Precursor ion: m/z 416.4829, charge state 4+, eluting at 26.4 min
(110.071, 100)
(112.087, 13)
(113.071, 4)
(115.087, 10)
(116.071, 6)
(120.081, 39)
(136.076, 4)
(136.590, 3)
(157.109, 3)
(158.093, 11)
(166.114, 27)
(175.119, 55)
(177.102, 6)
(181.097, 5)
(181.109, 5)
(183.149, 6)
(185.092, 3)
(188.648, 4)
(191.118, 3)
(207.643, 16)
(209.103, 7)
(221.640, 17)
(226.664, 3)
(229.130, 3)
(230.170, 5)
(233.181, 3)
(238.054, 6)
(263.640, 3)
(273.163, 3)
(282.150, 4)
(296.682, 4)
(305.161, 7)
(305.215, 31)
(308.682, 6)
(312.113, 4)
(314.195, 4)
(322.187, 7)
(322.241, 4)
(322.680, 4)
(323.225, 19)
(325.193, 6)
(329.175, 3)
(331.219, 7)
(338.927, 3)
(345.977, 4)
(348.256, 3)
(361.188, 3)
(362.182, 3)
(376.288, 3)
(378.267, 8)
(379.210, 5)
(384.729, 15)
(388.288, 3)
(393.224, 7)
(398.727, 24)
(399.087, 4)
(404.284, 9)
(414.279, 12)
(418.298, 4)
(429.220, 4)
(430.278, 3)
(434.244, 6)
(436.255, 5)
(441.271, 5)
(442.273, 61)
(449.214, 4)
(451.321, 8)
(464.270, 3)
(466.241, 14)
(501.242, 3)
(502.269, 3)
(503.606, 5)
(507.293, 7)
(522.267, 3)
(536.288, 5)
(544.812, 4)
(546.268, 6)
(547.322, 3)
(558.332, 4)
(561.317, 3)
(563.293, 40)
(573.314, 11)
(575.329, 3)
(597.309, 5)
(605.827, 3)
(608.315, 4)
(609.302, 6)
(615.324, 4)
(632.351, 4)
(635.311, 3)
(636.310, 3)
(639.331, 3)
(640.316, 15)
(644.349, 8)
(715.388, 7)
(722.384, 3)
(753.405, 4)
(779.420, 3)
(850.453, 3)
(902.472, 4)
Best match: (+304.21)-MRGFPLGGPDRR (0.99)
Modified residues: a TMTpro tag on the N-terminus
Mass error: -5.0 ppm
Matched intensity: 33%
Neutral mass: 1661.902 Da
Residues the ladder does not order: P5-L6, G7-D10
Fragment annotation:
mz,ion
112.087,imm. R-NH3
120.081,imm. F
157.109,y1-H2O
158.093,y1-NH3
166.114,y2 2+
175.119,y1
263.640,y4-NH3 2+
296.682,b2 2+
305.215,cleaved tag
314.195,y2-NH3
325.193,b3 2+
329.175,y6 2+
331.219,y2
398.727,b4 2+
429.220,y3-NH3
434.244,y8 2+
436.255,b1
536.288,y10 2+
575.329,b2-NH3
605.827,y11-NH3 2+
632.351,b3-NH3
639.331,y6-H2O
640.316,y6-NH3
753.405,y7-NH3
779.420,b4-NH3
850.453,y8-NH3

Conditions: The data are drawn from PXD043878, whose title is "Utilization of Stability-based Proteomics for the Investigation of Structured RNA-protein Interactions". The sample derives from Homo sapiens. Sample conditions: strain: LNCaP; material: nuclear lysate. Proteins were proteolysed with trypsin. Instrument: Orbitrap Exploris 480, HCD.